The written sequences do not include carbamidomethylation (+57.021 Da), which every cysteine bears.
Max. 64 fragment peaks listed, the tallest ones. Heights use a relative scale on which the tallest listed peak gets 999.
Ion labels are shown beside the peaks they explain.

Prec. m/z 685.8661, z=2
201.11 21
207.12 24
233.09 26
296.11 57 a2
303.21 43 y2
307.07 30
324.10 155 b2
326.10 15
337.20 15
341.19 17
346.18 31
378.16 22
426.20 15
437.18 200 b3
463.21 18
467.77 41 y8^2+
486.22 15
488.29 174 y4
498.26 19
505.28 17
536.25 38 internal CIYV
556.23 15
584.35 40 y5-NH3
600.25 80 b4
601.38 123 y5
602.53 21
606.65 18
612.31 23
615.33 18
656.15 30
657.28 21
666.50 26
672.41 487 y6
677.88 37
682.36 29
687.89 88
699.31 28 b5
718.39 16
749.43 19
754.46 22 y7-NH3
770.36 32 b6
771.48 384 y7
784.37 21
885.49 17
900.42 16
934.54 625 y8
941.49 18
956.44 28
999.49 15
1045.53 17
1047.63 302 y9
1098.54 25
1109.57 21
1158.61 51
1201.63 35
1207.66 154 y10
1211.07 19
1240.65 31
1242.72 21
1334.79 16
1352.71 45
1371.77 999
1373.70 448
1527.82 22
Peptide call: YCIYVAIGQKR
Confidence in the match: secure, 99%
Modified residues: only the fixed ones | Elemental formula: C62H99N17O16S | Theoretical neutral mass: 1369.7176 Da | Mass error: +0.0 ppm | Explained intensity: 54% | Species: Mus musculus | Neutral mass: 1369.718 Da | Peptide ends: one end was not made by the enzyme

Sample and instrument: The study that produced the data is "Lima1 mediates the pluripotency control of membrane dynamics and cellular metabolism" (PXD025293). The biological source of the sample is Mus musculus. Sample details: treatment: proximity-dependent biotinylation of Lima1 interactors; extract: anti-biotin antibody enrichment of biotinylated peptides. Proteins were proteolysed with trypsin. Measurements were performed with timsTOF Pro as the instrument. Fragment m/z values are singly charged equivalents where a charge could be assigned, and as recorded otherwise.